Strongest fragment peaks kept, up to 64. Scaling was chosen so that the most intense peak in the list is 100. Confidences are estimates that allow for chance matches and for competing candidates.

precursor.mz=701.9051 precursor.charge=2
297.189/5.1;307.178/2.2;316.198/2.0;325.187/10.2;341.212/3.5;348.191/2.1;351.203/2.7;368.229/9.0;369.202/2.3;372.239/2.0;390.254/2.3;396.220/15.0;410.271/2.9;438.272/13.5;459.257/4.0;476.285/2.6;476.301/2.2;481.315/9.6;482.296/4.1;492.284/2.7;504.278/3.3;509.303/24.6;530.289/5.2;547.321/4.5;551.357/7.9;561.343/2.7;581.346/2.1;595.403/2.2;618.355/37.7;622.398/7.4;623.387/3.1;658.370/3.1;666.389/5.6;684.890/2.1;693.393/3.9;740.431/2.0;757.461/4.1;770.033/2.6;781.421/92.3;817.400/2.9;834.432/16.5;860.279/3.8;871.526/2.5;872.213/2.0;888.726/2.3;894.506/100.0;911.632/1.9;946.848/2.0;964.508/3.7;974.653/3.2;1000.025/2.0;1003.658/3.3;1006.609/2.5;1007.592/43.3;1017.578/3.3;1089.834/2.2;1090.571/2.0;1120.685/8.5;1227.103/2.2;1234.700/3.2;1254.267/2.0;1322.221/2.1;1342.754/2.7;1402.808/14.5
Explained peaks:
618.355 y5+
781.421 y6+ +Y
894.506 y7+ +L
1007.592 y8+ +L
581.346 y10++ +GP
396.220 b4+
509.303 b5+ +L
622.398 b6+ +L
492.284 b5-NH3+
368.229 a4+
481.315 a5+
693.393 prec-NH3++
1402.808 prec+
Candidate: QLGPLLYLWATK
Confidence: 25%
Next best: QLGLPLYLWATK, 10%; another sequence or form, 65%
Measured neutral mass: 1401.796 Da

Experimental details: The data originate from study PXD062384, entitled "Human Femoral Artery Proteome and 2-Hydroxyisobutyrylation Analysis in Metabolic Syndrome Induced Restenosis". The sample originates from Homo sapiens. Protein cleavage by trypsin. Acquired on timsTOF Pro. Fragment peaks have been charge-reduced to 1+ wherever their charge could be determined.